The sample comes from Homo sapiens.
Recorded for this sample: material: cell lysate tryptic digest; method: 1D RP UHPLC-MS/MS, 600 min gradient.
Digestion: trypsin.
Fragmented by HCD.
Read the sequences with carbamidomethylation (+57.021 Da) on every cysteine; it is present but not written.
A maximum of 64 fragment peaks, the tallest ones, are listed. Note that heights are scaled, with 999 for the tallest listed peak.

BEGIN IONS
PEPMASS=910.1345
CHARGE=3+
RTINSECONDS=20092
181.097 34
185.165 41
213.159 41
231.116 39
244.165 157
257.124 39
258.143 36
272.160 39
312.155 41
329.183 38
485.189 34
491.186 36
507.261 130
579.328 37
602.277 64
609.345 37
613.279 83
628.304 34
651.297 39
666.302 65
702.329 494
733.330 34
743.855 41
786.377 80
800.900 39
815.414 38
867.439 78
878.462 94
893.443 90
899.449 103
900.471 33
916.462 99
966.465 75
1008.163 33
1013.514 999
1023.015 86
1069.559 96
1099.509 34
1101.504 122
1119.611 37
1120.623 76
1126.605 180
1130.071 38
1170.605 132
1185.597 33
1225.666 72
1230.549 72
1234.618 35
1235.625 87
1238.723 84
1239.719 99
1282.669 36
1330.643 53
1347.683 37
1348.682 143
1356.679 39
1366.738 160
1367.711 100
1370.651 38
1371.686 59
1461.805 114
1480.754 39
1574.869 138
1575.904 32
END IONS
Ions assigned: y5 628.304, y7 786.377, y8 899.449, y10 1069.559, y11 1170.605, y13 1366.738, y14 1480.754, y17 2+ 966.465, y18 2+ 1023.015, y20 2+ 1130.071, b2 213.159, y2-NH3 258.143, y21-H2O 2+ 1185.597, a2 185.165
Interpretation: LVQQ(deam)TILCYQNPVTGLLSASHEQK
Estimated probability: 35%
Other possibilities: LVQQTILCYQNPVTGLLSASHEQK as its M+1 isotope (30%); LVQ(deam)QTILCYQNPVTGLLSASHEQK (25%)